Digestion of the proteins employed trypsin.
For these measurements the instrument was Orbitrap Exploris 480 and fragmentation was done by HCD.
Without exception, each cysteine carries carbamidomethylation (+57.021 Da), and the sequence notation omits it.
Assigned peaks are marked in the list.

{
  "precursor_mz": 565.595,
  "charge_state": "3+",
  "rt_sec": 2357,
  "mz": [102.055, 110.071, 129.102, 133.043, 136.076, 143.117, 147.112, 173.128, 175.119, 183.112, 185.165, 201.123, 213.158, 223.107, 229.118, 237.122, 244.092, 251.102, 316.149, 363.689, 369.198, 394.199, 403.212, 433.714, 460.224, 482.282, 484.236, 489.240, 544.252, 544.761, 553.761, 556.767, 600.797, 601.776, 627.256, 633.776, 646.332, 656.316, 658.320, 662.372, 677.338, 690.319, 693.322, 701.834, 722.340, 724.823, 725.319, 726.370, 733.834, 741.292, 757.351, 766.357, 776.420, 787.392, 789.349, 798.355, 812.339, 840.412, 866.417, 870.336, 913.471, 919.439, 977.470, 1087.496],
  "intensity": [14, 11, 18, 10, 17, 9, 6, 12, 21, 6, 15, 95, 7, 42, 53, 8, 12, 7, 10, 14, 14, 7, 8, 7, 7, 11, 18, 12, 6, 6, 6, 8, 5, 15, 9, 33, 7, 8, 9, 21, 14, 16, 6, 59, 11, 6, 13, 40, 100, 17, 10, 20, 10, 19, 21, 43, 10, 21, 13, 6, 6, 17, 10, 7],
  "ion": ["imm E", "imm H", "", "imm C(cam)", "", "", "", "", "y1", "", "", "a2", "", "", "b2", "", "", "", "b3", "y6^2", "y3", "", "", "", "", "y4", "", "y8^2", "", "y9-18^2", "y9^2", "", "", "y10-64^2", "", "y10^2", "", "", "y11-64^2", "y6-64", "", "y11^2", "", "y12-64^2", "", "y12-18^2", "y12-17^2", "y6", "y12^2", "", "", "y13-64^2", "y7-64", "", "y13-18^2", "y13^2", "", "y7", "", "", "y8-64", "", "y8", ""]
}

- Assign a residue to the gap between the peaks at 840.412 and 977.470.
  The residue mass of histidine (H) is 137.059, which matches the gap of 137.058.

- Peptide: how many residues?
  It has 14 residues.

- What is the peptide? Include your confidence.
  VESLCEHNPM(ox)LGHR - 99%

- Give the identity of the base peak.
  The annotation at m/z 733.834 is y12^2, which stands for the last 12 residues (SLCEHNPMLGHR), charge 2+.

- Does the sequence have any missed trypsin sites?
  No, none.

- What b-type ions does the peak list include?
  b2 and b3.